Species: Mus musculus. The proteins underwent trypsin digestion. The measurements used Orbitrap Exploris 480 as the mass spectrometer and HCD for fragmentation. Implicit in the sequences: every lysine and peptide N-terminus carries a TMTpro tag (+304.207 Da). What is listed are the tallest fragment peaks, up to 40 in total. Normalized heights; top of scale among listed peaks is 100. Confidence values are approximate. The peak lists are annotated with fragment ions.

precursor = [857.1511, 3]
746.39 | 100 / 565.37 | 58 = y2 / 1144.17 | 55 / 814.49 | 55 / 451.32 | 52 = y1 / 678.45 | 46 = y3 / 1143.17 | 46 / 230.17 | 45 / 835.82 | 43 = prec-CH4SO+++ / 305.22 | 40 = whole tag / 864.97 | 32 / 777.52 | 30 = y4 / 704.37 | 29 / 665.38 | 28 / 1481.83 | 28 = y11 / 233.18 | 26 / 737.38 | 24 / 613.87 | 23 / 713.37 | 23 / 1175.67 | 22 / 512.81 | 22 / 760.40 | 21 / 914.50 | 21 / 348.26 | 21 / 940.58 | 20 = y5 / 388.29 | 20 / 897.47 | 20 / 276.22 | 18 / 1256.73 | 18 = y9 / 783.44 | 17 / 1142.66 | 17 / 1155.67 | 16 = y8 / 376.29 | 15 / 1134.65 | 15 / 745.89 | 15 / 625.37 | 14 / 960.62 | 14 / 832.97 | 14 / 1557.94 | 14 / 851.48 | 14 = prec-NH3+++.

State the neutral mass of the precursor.
Take the m/z, subtract 1.00728, multiply what remains by 3, and you get 2568.431 Da.

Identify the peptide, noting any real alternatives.
- M[+15.9949]M[+15.9949]GKPQTSGAYVLNK 99%

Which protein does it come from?
RNA-binding protein 27 (Rbm27, Q5SFM8), residues 731 to 745.